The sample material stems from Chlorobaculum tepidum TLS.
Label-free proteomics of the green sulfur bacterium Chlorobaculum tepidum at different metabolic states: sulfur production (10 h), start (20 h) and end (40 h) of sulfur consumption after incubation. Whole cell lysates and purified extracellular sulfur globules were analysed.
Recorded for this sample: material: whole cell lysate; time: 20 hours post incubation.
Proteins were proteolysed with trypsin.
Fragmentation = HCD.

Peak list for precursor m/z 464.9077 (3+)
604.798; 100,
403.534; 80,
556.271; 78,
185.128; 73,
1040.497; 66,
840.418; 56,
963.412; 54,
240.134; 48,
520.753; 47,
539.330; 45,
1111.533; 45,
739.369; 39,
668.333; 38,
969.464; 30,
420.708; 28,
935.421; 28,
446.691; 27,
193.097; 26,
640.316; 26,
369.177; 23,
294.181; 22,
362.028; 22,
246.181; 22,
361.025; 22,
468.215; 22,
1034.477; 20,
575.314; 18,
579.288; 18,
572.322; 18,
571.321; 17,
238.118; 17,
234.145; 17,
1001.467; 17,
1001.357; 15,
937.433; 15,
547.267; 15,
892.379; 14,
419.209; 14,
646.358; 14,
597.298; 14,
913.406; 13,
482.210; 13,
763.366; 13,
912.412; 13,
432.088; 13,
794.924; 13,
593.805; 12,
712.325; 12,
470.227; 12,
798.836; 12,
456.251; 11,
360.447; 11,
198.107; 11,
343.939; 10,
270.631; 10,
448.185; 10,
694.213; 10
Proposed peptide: no reliable match
Precursor neutral mass: 1391.701 Da